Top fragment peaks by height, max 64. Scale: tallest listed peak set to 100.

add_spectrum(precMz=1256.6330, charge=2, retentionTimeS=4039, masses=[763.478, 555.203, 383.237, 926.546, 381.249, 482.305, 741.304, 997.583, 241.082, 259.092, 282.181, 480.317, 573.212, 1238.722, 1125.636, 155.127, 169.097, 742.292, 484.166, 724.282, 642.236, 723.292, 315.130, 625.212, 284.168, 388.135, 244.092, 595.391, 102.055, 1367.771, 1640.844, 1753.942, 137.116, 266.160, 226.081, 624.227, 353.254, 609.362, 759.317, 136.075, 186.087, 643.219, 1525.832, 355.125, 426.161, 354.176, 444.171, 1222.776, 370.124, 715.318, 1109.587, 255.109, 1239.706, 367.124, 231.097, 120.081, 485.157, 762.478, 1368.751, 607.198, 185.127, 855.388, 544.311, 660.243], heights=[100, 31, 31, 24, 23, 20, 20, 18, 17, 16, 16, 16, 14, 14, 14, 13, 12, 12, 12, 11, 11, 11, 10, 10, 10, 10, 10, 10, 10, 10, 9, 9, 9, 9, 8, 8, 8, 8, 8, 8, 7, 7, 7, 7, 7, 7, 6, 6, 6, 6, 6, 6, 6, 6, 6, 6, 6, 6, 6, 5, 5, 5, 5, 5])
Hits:
#1 EEENASVIDSAELQAYPALVVEK(+8.01), 0.99
PTMs: a heavy SILAC label on K23 | Formula: C103[13C]6H174N24[15N]2O41 | Precursor mass error: +1.7 ppm | Intensity explained: 81% | From protein: DNA-dependent protein kinase catalytic subunit (PRKDC, P78527) | Precursor neutral mass: 2511.251 Da | Stretches of unproven order: N4-A5, S10-A11, P17-A18
Ions assigned:
- y1, 155.13
- y2, 284.17
- y3, 383.24
- y4, 482.31
- y5, 595.39
- y7, 763.48
- y8, 926.55
- y9, 997.58
- y10, 1125.64
- y11, 1238.72
- y12, 1367.77
- y14, 1525.83
- y15, 1640.84
- y16, 1753.94
- b2, 259.09
- b3, 388.14
- b5, 573.21
- b6, 660.24
- b7, 759.32
- y1-H2O, 137.12
- y2-H2O, 266.16
- b2-H2O, 241.08
- b3-H2O, 370.12
- b4-H2O, 484.17
- b5-H2O, 555.20
- b6-H2O, 642.24
- b6-NH3, 643.22
- b7-H2O, 741.30
- b7-NH3, 742.29
- a1, 102.06
- a2, 231.10
- internal-PA, 169.10
- internal-AL, 185.13
- internal-NA, 186.09
- internal-EN-H2O, 226.08
- internal-EN, 244.09
- internal-PAL, 282.18
- internal-ENA, 315.13
- internal-PALV, 381.25
- internal-EENA, 444.17
- internal-PALVV, 480.32
- internal-PALVVE, 609.36
- Imm-Y, 136.08

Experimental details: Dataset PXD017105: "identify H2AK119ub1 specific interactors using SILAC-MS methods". Derived from Homo sapiens. Sample details: strain: HEK293T; material: nuclear extract pull-down; extract: mononucleosome pull-down, in-gel digest; bait: H2AK119ub1 mononucleosome and unmodified H2A mononucleosome mixed. enzyme=trypsin. Spectra were recorded on Q Exactive using HCD fragmentation.